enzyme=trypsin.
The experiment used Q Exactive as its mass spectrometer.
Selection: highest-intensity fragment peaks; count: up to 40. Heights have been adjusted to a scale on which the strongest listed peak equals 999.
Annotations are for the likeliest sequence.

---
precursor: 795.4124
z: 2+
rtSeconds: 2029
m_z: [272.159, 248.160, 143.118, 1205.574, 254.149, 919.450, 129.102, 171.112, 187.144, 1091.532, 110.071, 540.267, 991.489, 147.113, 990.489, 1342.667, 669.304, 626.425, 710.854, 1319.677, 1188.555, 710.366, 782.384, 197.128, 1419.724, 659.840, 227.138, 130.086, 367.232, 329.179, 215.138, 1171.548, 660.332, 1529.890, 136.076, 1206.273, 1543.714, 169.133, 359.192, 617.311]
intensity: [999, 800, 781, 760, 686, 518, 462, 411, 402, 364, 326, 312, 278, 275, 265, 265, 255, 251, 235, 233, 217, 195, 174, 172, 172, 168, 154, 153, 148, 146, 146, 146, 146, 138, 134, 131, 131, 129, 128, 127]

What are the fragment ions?
147.113 y1 +K; 248.160 y2 +T; 540.267 y4 +YE; 669.304 y5 +E; 782.384 y6 +I; 919.450 y7 +H; 990.489 y8 +A; 1091.532 y9 +T; 1205.574 y10 +N; 659.840 y11++ +I; 1419.724 y12 +T; 710.366 y12++; 171.112 b2 +GI; 272.159 b3 +T; 1342.667 b12; 129.102 y1-H2O; 130.086 y1-NH3; 359.192 y3-H2O; 1188.555 y10-NH3; 254.149 b3-H2O; 367.232 b4-H2O; 143.118 a2; 187.144 int IT-CO; 197.128 int IT-H2O; 215.138 int IT; 329.179 int TIN; 110.071 H immonium; 136.076 Y immonium; 991.489 y8 iso1

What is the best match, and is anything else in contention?
GITINTAHIEYETK, 0.99